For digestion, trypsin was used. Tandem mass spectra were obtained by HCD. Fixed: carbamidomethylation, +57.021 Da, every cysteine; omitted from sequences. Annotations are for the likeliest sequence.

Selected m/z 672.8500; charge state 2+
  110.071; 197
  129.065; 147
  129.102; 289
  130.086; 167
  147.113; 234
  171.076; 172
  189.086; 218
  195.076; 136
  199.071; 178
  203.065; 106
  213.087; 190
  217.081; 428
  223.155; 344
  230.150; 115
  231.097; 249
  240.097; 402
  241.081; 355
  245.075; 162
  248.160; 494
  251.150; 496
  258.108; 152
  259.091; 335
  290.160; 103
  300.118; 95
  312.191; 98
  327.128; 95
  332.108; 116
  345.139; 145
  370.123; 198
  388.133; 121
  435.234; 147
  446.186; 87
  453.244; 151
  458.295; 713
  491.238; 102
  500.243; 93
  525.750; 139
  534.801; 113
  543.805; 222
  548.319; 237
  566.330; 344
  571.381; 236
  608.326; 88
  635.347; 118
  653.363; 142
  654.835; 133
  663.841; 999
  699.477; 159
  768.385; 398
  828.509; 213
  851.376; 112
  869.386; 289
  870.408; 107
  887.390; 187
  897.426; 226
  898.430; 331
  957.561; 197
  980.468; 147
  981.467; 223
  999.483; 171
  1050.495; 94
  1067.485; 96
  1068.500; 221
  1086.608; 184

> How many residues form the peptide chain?
Length: 11 residues.

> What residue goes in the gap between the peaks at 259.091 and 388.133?
The two peaks differ by 129.042; this matches glutamate (E), residue mass 129.043.

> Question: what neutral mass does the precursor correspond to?
(m/z − 1.00728) × 2 = 1343.685 Da.

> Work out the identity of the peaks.
129.102	y1-H2O+
130.086	y1-NH3+
147.113	y1+
230.150	y2-H2O+
231.097	a2+
241.081	b2-H2O+
248.160	y2+
259.091	b2+
312.191	internal-PLT
370.123	b3-H2O+
388.133	b3+
458.295	y4+
534.801	y9-H2O++
543.805	y9++
571.381	y5+
608.326	y10++
663.841	precursor-H2O++
699.477	y6+
828.509	y7+
869.386	b7-H2O+
887.390	b7+
957.561	y8+
1086.608	y9+

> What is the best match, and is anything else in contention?
EEEEEKLPLTK - 0.99

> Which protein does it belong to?
GA-binding protein subunit beta-2 (GABPB2, Q8TAK5), residues 324 to 334.

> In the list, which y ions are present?
y1, y2, y4, y5, y6, y7, y8, y9 and y10.

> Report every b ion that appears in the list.
b2, b3 and b7.